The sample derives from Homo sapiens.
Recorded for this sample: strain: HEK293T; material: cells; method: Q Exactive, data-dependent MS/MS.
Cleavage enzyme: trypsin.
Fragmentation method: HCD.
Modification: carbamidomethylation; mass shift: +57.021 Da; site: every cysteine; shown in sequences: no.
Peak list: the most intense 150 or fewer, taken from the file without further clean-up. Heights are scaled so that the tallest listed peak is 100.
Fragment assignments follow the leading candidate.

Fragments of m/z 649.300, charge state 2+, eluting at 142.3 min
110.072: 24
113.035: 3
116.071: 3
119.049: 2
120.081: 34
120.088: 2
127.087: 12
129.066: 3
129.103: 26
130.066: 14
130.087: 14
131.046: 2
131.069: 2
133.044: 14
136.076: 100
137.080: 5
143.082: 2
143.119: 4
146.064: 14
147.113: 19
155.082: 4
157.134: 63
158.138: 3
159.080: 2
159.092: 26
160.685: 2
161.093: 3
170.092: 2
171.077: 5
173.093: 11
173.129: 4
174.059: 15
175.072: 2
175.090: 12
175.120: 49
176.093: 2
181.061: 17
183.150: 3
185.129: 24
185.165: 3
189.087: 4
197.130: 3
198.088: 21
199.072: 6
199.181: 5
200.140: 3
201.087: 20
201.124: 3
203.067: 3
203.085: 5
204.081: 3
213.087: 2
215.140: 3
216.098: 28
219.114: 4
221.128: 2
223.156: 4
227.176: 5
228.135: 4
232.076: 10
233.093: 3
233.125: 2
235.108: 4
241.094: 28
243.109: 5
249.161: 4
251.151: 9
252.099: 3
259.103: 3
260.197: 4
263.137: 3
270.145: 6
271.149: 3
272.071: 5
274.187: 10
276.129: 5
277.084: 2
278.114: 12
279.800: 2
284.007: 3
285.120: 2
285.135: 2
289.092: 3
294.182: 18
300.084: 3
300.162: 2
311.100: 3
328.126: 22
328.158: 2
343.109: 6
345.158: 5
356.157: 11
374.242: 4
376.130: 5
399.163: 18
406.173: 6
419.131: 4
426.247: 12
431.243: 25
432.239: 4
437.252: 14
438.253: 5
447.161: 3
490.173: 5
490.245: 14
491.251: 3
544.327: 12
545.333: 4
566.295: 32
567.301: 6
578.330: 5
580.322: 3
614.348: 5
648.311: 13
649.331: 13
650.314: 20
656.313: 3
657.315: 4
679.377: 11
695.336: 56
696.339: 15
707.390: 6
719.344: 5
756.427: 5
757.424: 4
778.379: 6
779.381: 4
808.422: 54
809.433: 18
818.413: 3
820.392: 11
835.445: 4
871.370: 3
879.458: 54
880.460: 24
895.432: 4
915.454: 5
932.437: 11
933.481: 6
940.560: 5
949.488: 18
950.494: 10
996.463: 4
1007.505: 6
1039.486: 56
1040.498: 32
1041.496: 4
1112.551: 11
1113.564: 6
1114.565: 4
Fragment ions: 175.120 = y1 +R | 274.187 = y2 +V | 437.252 = y3 +Y | 566.295 = y4 +E | 695.336 = y5 +E | 808.422 = y6 +L | 879.458 = y7 +A | 1039.486 = y8 +C | 131.046 = b1 +(+43.01)-S | 259.103 = b2 +Q | 419.131 = b3 +C | 490.173 = b4 +A | 241.094 = b2-18 | 345.158 = CAL internal | 133.044 = immonium C(cam) | 136.076 = immonium Y | 137.080 = immonium Y isotope | 438.253 = y3 isotope | 567.301 = y4 isotope | 696.339 = y5 isotope | 809.433 = y6 isotope | 880.460 = y7 isotope | 1040.498 = y8 isotope | 1041.496 = y8 2nd isotope
Matches:
- (+43.01)-SQCALEEYVR, confident, 99%
Elemental formula: C53H84N16O20S; Calculated monoisotopic mass: 1296.5769 Da; Bond coverage: 9 of 9